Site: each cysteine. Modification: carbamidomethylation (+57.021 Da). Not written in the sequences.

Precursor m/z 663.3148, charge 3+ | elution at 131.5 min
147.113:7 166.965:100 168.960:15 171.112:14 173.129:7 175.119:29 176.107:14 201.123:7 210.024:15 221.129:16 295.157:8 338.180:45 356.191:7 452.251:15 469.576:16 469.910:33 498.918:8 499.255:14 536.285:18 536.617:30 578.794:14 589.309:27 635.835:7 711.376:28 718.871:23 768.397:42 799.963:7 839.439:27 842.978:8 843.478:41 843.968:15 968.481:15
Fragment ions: 175.119 is y1, 711.376 is y6, 356.191 is y6^2, 768.397 is y7, 839.439 is y8, 968.481 is y9, 221.129 is a2
Top candidate: FTSNVEDQVEAGPDNPLR
Posterior probability: 0.90
Also possible: none
Molecular formula: C84H130N24O32
Cleavages seen: 5 of 17
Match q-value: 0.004
From protein: DUF1285 domain-containing protein (PP_1971, Q88LG2)
Residues: 113-130
Species: Pseudomonas putida
Measured neutral mass: 1986.923 Da
Order not shown by the fragments: F1-V9, P13-L17

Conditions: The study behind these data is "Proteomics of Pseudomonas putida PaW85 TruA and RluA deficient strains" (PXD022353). The material is from Pseudomonas putida KT2440. Recorded for this sample: strain: PaW85 (KT2440 isogenic); material: whole cells; genotype: rluA deletion; medium: M9 glucose + casamino acids; time: mid-log phase. Proteolysis: trypsin. Tandem mass spectra were obtained on LTQ Orbitrap XL.